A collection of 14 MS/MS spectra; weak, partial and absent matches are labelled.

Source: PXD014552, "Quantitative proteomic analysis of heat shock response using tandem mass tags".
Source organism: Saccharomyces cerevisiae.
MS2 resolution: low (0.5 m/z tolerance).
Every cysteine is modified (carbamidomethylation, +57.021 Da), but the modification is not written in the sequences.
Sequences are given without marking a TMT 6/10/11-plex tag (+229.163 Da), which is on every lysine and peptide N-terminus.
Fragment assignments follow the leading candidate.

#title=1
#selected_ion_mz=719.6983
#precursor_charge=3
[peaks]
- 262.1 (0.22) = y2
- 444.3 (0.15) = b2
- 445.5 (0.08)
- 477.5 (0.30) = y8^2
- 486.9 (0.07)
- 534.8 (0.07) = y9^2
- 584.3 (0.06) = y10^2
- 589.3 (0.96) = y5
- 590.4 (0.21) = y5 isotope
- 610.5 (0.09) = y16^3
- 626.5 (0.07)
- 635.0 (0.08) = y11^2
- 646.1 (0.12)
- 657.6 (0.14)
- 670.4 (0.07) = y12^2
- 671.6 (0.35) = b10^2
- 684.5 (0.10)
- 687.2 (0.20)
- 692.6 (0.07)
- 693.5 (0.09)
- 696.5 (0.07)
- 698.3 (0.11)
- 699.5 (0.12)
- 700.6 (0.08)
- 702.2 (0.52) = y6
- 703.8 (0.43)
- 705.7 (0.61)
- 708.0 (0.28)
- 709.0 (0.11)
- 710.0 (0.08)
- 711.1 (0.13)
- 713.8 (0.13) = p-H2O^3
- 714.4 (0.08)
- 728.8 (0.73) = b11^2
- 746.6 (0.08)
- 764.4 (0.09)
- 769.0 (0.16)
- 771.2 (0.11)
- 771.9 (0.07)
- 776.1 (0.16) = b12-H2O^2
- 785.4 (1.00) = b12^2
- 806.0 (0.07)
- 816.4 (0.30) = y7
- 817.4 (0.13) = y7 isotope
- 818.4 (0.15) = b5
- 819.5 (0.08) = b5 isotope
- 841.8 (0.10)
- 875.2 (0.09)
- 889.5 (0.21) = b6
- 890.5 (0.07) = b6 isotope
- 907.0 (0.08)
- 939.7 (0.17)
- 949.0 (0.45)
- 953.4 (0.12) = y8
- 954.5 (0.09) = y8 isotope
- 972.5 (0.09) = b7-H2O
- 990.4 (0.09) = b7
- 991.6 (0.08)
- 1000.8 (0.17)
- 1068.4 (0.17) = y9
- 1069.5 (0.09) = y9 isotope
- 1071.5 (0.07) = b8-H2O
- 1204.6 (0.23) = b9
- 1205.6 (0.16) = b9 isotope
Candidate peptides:
1) VDCTLATVDHNIPTESR [99%]
PTMs: only the fixed ones
Monoisotopic mass: 2156.0735 Da
Organism: Saccharomyces cerevisiae
Order not shown by the fragments: C3-L5, P13-E15, S16-R17

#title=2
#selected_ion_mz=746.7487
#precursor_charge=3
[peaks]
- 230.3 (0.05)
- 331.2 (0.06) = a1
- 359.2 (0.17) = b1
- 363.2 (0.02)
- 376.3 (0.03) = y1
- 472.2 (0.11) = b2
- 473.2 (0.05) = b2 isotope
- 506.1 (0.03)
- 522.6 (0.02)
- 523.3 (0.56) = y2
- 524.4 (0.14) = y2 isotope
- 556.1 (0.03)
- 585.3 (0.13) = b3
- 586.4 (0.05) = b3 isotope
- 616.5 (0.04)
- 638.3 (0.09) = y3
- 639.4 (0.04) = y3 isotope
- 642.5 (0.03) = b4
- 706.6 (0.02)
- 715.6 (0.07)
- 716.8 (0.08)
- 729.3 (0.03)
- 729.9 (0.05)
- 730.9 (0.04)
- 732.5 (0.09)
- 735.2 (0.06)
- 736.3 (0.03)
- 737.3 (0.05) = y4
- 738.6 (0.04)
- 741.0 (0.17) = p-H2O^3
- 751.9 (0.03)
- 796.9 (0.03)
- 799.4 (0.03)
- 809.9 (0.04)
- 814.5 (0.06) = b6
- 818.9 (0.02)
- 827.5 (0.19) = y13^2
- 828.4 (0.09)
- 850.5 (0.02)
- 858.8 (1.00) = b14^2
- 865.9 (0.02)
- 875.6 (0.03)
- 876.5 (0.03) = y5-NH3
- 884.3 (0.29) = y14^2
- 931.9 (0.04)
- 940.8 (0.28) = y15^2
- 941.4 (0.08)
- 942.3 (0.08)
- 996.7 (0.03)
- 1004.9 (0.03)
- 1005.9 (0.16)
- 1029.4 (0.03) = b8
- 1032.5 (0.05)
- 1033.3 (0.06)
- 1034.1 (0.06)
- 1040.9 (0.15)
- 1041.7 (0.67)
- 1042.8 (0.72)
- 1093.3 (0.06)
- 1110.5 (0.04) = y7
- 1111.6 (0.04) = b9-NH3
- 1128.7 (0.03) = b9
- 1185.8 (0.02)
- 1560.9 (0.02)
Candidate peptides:
1) EILGTAQSVGCRVDFK [99%]
PTMs: only the fixed ones
Monoisotopic mass: 2237.2244 Da
Order not shown by the fragments: T5-A6, Q7-S8, G10-R12

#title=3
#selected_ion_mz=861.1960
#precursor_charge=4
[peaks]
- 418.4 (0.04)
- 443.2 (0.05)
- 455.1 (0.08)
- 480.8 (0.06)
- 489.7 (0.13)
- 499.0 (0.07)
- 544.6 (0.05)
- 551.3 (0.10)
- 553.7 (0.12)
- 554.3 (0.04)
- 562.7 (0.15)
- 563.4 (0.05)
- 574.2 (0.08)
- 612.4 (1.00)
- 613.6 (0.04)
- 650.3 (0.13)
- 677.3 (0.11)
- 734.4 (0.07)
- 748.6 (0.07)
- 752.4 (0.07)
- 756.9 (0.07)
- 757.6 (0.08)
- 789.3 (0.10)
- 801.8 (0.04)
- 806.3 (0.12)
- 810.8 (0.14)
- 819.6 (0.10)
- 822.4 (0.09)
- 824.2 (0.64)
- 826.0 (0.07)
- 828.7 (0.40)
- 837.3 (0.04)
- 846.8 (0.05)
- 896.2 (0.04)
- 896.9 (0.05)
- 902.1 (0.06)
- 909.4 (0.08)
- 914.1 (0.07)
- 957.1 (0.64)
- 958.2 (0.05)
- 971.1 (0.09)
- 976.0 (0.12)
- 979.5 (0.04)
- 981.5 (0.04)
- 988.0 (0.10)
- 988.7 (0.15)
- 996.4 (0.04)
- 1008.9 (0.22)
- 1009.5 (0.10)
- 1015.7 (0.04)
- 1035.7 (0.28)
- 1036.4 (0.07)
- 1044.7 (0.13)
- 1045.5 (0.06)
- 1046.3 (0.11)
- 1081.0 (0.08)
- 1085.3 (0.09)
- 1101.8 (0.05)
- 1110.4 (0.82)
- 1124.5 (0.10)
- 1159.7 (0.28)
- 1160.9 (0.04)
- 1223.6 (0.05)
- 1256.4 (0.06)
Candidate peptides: no confident match

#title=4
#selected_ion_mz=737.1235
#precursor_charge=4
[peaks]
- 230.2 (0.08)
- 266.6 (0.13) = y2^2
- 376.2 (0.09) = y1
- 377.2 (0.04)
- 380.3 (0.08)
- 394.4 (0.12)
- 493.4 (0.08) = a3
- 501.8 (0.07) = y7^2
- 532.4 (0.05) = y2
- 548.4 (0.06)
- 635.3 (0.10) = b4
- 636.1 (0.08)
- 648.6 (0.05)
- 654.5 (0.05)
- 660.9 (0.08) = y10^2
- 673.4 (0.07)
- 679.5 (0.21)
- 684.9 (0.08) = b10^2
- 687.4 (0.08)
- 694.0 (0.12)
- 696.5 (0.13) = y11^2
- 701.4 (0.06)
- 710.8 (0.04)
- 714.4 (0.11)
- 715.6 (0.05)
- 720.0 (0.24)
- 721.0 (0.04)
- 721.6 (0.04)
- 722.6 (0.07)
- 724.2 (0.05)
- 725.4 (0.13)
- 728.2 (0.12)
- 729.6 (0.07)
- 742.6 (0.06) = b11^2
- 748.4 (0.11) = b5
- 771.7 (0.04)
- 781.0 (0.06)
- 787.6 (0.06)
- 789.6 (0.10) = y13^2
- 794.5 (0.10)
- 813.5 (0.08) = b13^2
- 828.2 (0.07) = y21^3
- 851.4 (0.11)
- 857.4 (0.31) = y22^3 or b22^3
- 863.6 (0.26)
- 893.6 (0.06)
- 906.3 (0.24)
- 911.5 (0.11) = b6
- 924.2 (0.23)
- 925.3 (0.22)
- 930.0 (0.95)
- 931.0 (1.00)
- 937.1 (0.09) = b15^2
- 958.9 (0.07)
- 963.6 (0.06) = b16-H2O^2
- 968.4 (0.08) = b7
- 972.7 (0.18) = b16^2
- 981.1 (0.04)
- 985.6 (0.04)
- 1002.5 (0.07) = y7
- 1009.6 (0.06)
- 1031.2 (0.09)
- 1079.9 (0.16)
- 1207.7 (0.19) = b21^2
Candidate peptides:
1) FSGNLYGPFRDAACSAPSNGDRK [99%]
PTMs: only the fixed ones
Monoisotopic mass: 2944.4656 Da
Organism: Saccharomyces cerevisiae
Order not shown by the fragments: F1-S2, G3-N4, P8-R10, C14-S15, P17-D21

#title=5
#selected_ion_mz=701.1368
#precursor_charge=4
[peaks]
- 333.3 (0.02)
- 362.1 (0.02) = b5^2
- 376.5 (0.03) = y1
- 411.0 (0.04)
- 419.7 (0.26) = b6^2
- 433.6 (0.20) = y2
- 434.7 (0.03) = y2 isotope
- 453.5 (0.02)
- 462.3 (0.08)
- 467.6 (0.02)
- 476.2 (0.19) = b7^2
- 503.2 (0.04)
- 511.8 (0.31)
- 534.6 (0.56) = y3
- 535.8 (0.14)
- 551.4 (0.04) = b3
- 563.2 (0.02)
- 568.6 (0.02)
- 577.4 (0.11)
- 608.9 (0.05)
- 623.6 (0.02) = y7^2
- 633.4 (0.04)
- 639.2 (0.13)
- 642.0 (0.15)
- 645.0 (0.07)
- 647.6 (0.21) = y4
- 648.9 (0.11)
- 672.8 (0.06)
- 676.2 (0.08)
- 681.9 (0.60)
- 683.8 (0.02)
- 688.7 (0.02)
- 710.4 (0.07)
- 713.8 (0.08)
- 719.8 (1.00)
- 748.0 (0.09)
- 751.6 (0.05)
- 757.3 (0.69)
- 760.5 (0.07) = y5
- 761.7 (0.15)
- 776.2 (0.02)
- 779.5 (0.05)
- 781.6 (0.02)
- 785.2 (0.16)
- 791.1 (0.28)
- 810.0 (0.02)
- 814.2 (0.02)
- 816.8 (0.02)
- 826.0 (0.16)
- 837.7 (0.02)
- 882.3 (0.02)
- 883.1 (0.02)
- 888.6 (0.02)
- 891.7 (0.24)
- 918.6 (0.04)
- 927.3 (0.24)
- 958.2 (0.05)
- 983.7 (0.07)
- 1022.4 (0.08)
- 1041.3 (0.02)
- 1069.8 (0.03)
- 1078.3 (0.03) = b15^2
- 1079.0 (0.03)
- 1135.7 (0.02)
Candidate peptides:
1) AIHNGDIAMEDCKQLITGK [99%]
PTMs: only the fixed ones
Monoisotopic mass: 2800.5184 Da
Organism: Saccharomyces cerevisiae
Order not shown by the fragments: A1-H3, N4-G5, A8-C12, K13-Q14

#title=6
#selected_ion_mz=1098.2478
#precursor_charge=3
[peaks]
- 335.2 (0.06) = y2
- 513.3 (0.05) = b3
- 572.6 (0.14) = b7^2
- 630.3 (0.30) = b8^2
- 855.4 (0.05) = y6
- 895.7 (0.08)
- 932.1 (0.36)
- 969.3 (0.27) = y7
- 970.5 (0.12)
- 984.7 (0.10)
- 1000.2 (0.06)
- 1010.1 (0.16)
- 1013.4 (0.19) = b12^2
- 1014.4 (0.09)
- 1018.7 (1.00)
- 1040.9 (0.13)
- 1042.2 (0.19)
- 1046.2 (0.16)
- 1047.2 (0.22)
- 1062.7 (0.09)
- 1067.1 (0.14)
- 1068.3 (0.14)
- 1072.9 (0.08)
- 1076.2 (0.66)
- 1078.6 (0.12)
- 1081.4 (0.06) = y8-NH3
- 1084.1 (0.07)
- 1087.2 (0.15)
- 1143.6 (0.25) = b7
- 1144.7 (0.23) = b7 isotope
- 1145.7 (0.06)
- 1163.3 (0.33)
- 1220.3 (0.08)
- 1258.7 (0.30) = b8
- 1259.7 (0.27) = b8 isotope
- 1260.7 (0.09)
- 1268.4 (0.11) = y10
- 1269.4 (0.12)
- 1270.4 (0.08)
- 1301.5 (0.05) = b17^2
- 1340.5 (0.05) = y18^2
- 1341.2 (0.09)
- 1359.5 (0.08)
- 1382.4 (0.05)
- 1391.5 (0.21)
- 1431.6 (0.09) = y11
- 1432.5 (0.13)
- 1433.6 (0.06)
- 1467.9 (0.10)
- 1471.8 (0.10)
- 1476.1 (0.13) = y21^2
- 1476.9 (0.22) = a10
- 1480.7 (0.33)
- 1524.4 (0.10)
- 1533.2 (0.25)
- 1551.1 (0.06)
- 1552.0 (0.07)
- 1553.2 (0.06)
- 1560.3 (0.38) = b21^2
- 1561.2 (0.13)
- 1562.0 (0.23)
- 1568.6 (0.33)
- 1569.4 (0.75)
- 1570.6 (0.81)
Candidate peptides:
1) LGITGKDDVFKYGLENYNNECR [99%]
PTMs: only the fixed ones
Monoisotopic mass: 3291.7166 Da
Organism: Saccharomyces cerevisiae
Order not shown by the fragments: G2-I3, G5-D7, V9-K11, G13-E15, N18-E20

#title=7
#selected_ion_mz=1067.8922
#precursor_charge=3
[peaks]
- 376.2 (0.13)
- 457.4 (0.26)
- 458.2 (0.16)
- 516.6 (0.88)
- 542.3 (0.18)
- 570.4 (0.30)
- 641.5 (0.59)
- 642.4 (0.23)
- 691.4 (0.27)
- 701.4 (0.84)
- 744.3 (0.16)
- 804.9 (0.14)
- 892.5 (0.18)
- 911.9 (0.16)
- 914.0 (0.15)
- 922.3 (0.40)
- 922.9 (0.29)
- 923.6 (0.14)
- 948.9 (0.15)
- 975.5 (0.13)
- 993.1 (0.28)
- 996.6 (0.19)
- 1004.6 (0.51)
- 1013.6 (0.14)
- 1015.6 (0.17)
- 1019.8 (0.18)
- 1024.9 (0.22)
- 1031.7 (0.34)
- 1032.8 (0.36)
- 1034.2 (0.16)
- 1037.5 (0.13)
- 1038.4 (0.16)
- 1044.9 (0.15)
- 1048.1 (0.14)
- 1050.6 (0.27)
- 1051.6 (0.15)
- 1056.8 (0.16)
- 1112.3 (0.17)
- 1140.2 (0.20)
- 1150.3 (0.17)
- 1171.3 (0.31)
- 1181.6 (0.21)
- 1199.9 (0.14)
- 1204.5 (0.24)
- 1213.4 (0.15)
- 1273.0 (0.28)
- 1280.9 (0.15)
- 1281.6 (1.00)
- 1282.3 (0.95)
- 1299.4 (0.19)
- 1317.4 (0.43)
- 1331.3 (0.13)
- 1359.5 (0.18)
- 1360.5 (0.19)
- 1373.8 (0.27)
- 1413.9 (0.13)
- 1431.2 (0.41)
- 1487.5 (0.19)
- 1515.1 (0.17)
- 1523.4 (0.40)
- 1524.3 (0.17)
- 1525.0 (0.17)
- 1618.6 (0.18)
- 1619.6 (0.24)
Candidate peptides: no peptide assigned

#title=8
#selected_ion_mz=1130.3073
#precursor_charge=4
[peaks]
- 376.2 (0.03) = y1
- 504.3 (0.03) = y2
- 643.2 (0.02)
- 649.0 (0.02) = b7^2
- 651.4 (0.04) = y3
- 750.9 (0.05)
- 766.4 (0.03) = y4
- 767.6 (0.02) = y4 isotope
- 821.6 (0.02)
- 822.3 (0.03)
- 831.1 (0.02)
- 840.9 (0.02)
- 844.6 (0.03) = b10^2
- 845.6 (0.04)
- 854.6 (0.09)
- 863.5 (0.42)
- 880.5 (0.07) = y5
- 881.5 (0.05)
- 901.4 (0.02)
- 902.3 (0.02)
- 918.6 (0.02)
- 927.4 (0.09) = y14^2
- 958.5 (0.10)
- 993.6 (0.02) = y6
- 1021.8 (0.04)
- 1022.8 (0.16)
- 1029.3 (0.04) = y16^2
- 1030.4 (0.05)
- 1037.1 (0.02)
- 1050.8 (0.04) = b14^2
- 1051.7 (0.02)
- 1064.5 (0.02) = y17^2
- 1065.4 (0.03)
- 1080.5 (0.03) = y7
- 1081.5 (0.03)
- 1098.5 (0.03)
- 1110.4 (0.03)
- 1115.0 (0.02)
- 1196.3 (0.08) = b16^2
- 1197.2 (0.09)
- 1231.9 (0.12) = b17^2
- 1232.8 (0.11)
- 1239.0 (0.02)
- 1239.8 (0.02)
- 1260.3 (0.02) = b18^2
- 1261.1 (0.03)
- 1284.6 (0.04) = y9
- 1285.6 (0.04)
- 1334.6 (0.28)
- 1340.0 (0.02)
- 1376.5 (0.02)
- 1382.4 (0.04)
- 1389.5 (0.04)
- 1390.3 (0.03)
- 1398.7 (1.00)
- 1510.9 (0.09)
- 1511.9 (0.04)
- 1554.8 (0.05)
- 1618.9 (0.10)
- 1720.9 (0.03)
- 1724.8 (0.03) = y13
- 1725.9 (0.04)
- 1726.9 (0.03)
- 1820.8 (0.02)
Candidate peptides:
1) GNYKNFNYNNNLQGYQAGFQPQSQGM[Oxidation]SLNDFQK [99%]
PTMs: oxidation on M26
Monoisotopic mass: 4517.2067 Da
Organism: Saccharomyces cerevisiae
Order not shown by the fragments: G1-N7, Y8-N10, N11-G14, Y15-Q16, P21-Q24, G25-M26

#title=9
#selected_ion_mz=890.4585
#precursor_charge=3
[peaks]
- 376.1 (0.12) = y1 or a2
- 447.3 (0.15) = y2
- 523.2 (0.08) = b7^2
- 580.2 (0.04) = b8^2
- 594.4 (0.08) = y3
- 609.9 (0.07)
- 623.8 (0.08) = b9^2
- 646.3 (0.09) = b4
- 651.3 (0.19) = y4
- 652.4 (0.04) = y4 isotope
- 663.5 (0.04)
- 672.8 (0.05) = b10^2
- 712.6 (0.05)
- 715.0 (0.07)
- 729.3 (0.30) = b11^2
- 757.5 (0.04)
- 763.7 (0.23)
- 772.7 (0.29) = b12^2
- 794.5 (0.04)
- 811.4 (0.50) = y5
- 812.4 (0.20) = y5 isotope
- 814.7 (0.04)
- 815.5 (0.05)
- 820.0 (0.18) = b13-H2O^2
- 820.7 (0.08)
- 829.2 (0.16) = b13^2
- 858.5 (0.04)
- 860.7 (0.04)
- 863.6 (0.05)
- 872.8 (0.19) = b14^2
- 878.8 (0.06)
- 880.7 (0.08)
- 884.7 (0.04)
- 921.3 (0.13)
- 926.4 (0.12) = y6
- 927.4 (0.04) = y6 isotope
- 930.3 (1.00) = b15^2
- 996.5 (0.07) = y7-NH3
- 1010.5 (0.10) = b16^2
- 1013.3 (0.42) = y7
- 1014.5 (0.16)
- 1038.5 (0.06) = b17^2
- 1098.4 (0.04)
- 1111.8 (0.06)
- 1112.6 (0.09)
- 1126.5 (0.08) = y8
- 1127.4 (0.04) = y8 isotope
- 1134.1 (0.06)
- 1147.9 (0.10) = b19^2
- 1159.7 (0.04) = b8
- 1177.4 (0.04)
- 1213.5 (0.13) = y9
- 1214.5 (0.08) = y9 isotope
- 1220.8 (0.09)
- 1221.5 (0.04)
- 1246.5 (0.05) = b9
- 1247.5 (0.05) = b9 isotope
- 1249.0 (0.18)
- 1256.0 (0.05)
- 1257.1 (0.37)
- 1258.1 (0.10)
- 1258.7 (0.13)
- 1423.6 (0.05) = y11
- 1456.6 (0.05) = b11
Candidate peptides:
1) SSLERNENSPISISDCGFAK [99%]
PTMs: only the fixed ones
Monoisotopic mass: 2668.3532 Da
Organism: Saccharomyces cerevisiae
Order not shown by the fragments: S1-E4, R5-E7

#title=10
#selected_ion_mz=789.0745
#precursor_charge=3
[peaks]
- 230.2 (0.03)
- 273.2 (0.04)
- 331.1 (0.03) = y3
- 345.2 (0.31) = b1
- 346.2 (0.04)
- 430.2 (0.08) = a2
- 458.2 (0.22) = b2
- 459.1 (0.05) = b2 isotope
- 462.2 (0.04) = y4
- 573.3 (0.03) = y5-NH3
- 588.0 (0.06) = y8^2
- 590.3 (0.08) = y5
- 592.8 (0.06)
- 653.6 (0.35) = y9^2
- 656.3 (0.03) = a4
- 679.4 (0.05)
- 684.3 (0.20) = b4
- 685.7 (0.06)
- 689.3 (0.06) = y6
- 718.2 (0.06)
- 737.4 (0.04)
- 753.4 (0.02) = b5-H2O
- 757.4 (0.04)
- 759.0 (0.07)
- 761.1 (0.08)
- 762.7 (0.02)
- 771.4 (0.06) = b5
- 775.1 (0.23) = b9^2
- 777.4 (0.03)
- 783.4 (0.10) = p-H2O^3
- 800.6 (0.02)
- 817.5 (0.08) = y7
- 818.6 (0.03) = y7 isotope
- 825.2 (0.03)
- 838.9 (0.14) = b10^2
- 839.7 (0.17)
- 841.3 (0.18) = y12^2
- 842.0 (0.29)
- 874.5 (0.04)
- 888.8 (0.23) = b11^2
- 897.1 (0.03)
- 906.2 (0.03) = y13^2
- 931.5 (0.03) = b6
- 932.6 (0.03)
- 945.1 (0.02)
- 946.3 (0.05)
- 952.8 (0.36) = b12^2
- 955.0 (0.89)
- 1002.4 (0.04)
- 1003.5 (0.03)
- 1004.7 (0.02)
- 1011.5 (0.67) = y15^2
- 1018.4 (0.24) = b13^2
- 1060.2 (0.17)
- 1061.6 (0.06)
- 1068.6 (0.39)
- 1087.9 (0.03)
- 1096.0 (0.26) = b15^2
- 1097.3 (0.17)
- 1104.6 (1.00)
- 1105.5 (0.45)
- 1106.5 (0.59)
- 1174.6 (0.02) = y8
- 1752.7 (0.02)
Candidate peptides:
1) DLPESCEMKQVQMVGR [99%]
PTMs: only the fixed ones
Monoisotopic mass: 2364.2006 Da
Order not shown by the fragments: V14-G15

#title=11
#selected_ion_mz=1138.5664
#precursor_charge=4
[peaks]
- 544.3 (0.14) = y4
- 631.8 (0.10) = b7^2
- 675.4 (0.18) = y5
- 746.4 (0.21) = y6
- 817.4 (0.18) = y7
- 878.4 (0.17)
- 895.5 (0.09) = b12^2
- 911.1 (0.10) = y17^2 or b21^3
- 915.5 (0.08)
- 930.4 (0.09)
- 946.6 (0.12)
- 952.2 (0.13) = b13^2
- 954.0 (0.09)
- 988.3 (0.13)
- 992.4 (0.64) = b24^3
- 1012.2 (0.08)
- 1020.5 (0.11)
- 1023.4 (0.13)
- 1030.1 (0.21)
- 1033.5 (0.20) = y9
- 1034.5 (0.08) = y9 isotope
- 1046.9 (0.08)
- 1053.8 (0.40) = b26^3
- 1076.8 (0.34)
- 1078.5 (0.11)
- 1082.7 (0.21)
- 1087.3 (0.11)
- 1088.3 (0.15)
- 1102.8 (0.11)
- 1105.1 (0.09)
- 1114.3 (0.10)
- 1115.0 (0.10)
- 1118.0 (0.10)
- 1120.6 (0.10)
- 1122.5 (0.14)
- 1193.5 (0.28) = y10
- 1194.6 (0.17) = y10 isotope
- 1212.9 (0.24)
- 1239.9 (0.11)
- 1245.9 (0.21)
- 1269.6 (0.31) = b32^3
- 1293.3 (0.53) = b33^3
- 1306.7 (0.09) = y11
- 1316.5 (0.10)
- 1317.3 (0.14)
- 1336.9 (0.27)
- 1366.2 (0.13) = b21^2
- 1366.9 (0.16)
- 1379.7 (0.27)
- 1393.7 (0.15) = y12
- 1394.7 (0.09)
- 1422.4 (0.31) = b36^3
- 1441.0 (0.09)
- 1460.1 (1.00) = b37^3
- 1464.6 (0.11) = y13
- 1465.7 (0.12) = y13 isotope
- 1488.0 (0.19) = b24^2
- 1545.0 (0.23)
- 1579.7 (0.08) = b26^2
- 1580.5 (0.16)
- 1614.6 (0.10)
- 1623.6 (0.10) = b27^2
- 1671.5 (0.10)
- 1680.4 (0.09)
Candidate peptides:
1) NM[Oxidation]KLADDVDLEALAAETHGYVGADIASLCSEAAMQQIR [99%]
PTMs: oxidation on M2
Monoisotopic mass: 4550.2497 Da
Organism: Saccharomyces cerevisiae
Order not shown by the fragments: N1-D7, V8-A12, A14-V21, G22-D24, S30-E31

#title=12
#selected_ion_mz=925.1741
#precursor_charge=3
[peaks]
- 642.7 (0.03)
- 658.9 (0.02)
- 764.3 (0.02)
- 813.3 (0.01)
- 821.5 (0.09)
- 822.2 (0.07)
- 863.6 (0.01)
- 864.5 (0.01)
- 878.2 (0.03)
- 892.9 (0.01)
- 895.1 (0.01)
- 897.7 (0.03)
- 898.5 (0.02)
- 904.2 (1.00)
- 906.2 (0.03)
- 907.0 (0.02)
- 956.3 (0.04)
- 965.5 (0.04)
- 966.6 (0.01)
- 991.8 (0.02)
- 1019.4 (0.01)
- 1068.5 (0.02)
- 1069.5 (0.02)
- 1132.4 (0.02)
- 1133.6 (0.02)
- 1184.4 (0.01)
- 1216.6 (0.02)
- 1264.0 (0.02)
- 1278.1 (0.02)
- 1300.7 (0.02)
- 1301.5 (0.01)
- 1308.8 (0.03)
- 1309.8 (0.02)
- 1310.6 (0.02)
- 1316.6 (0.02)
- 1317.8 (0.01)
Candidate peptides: unassigned

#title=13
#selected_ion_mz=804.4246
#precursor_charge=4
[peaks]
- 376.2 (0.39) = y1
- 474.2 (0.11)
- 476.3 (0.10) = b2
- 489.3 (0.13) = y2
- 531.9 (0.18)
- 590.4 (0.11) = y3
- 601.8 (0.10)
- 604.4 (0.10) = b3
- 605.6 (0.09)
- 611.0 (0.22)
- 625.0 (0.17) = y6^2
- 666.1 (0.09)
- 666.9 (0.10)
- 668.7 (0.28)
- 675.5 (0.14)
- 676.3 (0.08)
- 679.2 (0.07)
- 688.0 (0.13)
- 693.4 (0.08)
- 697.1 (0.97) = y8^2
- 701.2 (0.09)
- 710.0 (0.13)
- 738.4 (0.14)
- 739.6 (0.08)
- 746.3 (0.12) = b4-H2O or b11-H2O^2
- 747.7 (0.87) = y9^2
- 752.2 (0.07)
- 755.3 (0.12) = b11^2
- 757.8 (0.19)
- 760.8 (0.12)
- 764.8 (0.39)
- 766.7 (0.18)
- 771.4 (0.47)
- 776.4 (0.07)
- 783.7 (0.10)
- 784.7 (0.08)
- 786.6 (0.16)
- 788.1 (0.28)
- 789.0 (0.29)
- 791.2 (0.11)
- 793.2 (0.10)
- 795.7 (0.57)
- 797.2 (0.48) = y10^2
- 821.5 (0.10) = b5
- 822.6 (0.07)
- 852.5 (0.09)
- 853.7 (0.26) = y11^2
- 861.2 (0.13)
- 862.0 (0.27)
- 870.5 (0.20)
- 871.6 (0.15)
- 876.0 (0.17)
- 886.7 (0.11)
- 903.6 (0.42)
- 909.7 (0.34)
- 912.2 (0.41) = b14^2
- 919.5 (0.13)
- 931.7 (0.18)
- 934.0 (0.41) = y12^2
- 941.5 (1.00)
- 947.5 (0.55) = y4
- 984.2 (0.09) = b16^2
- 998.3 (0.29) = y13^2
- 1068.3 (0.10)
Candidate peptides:
1) FVQCGPSNTECIVTGSWDKTIK [99%]
PTMs: only the fixed ones
Monoisotopic mass: 3213.6771 Da
Organism: Saccharomyces cerevisiae
Order not shown by the fragments: F1-V2, C4-G5, P6-T9, G15-S16, W17-D18

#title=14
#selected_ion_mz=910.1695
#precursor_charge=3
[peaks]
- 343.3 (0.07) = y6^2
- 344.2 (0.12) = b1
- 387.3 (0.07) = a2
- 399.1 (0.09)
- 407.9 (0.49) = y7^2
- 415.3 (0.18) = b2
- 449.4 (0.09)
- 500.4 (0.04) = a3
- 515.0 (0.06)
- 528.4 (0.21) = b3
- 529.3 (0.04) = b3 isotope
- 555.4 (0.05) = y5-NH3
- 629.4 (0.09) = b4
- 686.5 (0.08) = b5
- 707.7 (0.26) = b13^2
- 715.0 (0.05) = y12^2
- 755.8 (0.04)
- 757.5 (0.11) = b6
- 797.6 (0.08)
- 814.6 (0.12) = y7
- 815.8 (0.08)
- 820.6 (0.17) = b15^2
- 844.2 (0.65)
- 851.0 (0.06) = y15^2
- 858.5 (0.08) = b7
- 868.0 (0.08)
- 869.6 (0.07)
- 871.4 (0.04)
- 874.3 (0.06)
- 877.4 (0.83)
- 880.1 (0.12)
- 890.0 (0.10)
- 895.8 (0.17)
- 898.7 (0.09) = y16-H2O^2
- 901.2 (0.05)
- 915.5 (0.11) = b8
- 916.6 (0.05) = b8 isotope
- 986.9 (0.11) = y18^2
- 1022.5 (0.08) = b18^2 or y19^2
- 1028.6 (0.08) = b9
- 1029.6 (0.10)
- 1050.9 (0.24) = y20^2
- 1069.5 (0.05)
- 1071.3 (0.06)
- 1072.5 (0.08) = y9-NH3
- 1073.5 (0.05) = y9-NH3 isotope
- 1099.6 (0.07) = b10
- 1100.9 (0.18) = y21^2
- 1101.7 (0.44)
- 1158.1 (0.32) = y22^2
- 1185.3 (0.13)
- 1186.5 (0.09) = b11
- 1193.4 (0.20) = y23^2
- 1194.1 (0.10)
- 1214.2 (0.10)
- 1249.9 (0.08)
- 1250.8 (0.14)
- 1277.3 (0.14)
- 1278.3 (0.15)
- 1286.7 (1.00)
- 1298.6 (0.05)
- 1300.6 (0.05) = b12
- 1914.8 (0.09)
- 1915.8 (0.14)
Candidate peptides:
1) NAITGATGIASNLLLCDELLRAGR [99%]
PTMs: only the fixed ones
Monoisotopic mass: 2727.4904 Da
Organism: Saccharomyces cerevisiae
Order not shown by the fragments: C16-D17, L19-R24